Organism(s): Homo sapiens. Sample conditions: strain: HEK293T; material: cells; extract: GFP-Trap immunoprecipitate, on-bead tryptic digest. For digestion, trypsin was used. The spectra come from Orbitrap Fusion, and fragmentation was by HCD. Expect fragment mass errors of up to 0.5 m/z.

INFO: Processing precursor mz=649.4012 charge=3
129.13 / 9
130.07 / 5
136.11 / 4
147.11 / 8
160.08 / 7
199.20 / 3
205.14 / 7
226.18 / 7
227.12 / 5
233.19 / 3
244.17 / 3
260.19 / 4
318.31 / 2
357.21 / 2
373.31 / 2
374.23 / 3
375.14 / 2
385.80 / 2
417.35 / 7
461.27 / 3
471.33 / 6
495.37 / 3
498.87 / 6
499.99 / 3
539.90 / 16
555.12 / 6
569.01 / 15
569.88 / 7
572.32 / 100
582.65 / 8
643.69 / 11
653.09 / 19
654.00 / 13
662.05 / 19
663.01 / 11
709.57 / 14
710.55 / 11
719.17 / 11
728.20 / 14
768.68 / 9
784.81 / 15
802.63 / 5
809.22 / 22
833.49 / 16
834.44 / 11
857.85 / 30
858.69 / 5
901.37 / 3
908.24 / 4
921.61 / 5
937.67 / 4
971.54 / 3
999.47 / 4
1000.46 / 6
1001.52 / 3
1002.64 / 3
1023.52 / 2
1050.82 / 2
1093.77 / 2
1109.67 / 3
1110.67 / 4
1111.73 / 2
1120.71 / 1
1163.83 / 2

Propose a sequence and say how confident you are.
MTPPIKDLLPRLTPILK
Estimated confidence: confident

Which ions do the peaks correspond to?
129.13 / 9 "y1-18"
130.07 / 5 "?"
136.11 / 4 "?"
147.11 / 8 "y1"
160.08 / 7 "?"
199.20 / 3 "?"
205.14 / 7 "a2"
226.18 / 7 "?"
227.12 / 5 "?"
233.19 / 3 "b2"
244.17 / 3 "?"
260.19 / 4 "y2"
318.31 / 2 "?"
357.21 / 2 "?"
373.31 / 2 "y3"
374.23 / 3 "?"
375.14 / 2 "?"
385.80 / 2 "?"
417.35 / 7 "?"
461.27 / 3 "?"
471.33 / 6 "?"
495.37 / 3 "?"
498.87 / 6 "?"
499.99 / 3 "?"
539.90 / 16 "y14(3+)"
555.12 / 6 "?"
569.01 / 15 "?"
569.88 / 7 "?"
572.32 / 100 "y15(3+)"
582.65 / 8 "y10(2+)"
643.69 / 11 "precursor-18(3+)"
653.09 / 19 "?"
654.00 / 13 "?"
662.05 / 19 "?"
663.01 / 11 "?"
709.57 / 14 "?"
710.55 / 11 "?"
719.17 / 11 "?"
728.20 / 14 "?"
768.68 / 9 "?"
784.81 / 15 "?"
802.63 / 5 "?"
809.22 / 22 "y14(2+)"
833.49 / 16 "?"
834.44 / 11 "?"
857.85 / 30 "y15(2+)"
858.69 / 5 "?"
901.37 / 3 "?"
908.24 / 4 "y16(2+)"
921.61 / 5 "?"
937.67 / 4 "y8"
971.54 / 3 "?"
999.47 / 4 "?"
1000.46 / 6 "?"
1001.52 / 3 "?"
1002.64 / 3 "?"
1023.52 / 2 "?"
1050.82 / 2 "y9"
1093.77 / 2 "?"
1109.67 / 3 "?"
1110.67 / 4 "?"
1111.73 / 2 "?"
1120.71 / 1 "?"
1163.83 / 2 "y10"